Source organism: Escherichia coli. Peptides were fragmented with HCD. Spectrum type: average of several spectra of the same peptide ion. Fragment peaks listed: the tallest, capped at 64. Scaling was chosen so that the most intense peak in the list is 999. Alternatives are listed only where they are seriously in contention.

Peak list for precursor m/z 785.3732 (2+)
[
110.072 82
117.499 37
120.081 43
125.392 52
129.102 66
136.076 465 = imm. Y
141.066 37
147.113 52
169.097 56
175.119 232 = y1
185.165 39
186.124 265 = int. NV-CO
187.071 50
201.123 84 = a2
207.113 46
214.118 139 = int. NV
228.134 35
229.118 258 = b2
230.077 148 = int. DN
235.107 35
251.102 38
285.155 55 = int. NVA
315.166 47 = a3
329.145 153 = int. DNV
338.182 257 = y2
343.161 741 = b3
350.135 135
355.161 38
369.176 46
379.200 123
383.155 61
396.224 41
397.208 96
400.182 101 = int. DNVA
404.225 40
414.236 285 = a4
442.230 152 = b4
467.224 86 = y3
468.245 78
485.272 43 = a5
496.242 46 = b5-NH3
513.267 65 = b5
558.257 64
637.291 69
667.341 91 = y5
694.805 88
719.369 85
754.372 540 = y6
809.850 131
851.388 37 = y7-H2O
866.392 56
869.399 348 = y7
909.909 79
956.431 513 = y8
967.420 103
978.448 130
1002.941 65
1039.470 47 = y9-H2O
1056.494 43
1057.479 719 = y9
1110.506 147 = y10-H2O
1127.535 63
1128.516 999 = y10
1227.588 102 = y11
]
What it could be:
- LDNVATSN[+0.9840]SSIEYR	99%
Modifications: deamidation on N8
Elemental formula: C65H104N18O27
Intensity explained: 76%
Protein match: LPS-assembly protein LptD (lptD, P31554)
Protein positions: 632-645